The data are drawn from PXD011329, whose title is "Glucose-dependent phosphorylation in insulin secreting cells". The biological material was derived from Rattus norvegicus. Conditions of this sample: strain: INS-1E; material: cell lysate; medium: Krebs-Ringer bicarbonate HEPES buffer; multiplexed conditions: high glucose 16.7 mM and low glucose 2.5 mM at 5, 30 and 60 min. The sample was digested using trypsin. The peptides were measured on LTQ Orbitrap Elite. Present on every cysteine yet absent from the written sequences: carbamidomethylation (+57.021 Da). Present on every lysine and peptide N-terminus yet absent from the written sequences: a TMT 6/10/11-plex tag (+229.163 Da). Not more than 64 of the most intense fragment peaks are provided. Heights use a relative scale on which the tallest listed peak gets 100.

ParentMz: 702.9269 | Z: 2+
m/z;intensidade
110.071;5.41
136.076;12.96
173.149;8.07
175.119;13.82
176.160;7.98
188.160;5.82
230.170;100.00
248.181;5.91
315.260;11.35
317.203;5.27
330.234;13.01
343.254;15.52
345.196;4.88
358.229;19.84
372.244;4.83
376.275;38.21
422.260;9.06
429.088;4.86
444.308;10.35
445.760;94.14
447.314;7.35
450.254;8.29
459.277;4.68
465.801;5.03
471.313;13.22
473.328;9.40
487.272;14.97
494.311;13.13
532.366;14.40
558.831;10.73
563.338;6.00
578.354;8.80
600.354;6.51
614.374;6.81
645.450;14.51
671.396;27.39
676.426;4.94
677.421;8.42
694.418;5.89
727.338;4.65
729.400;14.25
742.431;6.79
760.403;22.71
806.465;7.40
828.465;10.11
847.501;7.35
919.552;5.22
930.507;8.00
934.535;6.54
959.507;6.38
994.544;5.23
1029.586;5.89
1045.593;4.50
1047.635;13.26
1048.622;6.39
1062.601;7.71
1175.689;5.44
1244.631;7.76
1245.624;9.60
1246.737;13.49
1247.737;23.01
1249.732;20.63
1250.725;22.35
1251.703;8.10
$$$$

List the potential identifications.
LQSSDLGVK
Confidence: high

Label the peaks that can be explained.
tag ion: 230.170
y1: 376.275
b5: 760.403
b1: 343.254
y4: 645.450
y3: 532.366
b2: 471.313
a1: 315.260
b7: 930.507
y8: 1062.601
y6: 847.501
y7: 934.535
b8: 1029.586
precursor-NH3++: 694.418

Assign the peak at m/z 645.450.
Ion: y4. m/z: 645.450. Corresponds to the last 4 residues (LGVK), charge 1+.

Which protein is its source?
Protein RUFY3 (Rufy3, Q5FVJ0), residues 412 to 420; it is shared, with other genes numbering 1.

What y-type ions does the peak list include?
y1, y3, y4, y6, y7 and y8.

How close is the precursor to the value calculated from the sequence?
+0.2 ppm, based on a calculated m/z of 702.9268.